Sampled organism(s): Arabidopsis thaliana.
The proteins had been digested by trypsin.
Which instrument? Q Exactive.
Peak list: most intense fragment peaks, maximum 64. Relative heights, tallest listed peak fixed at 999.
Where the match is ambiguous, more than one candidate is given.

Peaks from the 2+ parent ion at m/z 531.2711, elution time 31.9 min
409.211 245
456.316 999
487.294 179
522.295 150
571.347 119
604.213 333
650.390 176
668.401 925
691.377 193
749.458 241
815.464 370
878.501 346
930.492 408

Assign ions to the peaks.
y4 456.316
y5 +D 571.347
y6 +P 668.401
y7 +F 815.464
y8 +D 930.492
y6-H2O 650.390
int(PDPVI) 522.295

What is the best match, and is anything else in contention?
MDFPDPVIK 0.99

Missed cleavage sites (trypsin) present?
There are none.